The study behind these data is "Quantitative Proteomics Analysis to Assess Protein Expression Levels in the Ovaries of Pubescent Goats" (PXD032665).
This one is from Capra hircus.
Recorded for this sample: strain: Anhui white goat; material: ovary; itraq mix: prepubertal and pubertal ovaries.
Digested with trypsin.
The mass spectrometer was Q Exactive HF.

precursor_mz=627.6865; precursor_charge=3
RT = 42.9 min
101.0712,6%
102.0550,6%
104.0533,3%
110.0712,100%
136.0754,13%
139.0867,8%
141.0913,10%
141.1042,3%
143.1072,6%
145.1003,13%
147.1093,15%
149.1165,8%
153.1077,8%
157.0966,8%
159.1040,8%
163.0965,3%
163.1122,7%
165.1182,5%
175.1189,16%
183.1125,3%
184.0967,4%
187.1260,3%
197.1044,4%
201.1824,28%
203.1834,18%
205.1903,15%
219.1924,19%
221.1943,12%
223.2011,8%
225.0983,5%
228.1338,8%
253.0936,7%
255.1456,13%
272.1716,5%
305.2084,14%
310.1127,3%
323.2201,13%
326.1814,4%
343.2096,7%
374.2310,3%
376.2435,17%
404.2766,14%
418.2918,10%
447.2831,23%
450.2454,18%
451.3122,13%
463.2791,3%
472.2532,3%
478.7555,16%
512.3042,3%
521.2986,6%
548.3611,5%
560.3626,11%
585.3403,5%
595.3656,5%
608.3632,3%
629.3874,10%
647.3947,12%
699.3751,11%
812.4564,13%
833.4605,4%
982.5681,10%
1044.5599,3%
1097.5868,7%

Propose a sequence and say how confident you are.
{"[iTRAQ8plex]-AALSHDGILNLEAPR": 0.99}

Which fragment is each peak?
{"immonium E": 102.0550, "immonium H": 110.0712, "y1": 175.1189, "internal-SH-CO": 197.1044, "internal-SH": 225.0983, "internal-LN": 228.1338, "internal-HD": 253.0936, "y2-NH3": 255.1456, "y2": 272.1716, "intact tag": 305.2084, "internal-HDG": 310.1127, "y3-NH3": 326.1814, "y3": 343.2096, "b1": 376.2435, "b2": 447.2831, "b6++": 450.2454, "y8++": 463.2791, "y4": 472.2532, "b7++": 478.7555, "b3": 560.3626, "y5": 585.3403, "b4-H2O": 629.3874, "b4": 647.3947, "y6": 699.3751, "y7": 812.4564, "y9": 982.5681, "y10": 1097.5868}

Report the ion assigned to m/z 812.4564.
The annotation at m/z 812.4564 is y7, which stands for the last 7 residues (LNLEAPR), charge 1+.

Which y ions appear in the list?
y1, y2, y3, y4, y5, y6, y7, y8, y9 and y10.